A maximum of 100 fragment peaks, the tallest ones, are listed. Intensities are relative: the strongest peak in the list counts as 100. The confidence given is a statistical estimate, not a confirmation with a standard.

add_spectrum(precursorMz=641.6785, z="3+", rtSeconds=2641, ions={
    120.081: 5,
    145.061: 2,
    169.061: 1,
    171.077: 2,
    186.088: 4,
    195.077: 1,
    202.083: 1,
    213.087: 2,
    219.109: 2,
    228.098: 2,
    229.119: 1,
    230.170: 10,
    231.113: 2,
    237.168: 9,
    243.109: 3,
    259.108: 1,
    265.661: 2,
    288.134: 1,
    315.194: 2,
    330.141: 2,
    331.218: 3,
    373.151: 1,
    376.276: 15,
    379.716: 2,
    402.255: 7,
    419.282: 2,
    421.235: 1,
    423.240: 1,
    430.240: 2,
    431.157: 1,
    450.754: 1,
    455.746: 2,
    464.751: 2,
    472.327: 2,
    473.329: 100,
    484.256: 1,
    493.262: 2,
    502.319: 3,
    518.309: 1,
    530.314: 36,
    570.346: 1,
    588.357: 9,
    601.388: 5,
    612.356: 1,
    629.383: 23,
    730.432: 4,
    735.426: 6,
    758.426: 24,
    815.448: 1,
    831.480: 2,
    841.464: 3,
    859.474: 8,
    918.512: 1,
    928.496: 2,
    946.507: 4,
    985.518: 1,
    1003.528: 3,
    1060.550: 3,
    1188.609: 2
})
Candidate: [+229.1629]-TAQVETSGGQFDPK[+229.1629]
Confidence: 99%
Mods: a TMT 6/10/11-plex tag on the N-terminus and a TMT 6/10/11-plex tag on K14
Molecular formula: C78[13C]8H137N19[15N]2O28
Calculated monoisotopic mass: 1922.0151 Da
Precursor error: -0.7 ppm
Intensity explained: 88%
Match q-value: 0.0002
Protein: Protein 4.1 homolog (cora, Q9V8R9)
Peak annotations: 473.329 = y2, 530.314 = b3, 758.426 = b5, 629.383 = b4, 376.276 = y1, 230.170 = intact tag, 588.357 = y3, 237.168 = y2++, 859.474 = b6, 402.255 = b2, 735.426 = y4, 601.388 = a4, 120.081 = immonium F, 186.088 = int(GQ), 946.507 = b7, 730.432 = a5, 331.218 = b1, 502.319 = a3, 1060.550 = b9, 841.464 = b6-H2O, 243.109 = int(GGQ), 1003.528 = b8, 928.496 = b7-H2O, 213.087 = int(DP), 831.480 = a6, 330.141 = int(SGGQ), 145.061 = int(SG), 1188.609 = b10, 202.083 = int(SGG), 612.356 = b4-NH3, 229.119 = int(VE), 985.518 = b8-H2O, 918.512 = a7, 570.346 = y3-H2O, 423.240 = y5-H2O++

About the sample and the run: Species of origin: Drosophila melanogaster. Experimental condition: run type: fraction series; strain: w1118; material: thorax (skeletal muscle), male; mixed conditions: age 1 week and 8 weeks; fraction: 9. Enzyme: trypsin. The spectra come from Orbitrap Fusion, and fragmentation was by HCD.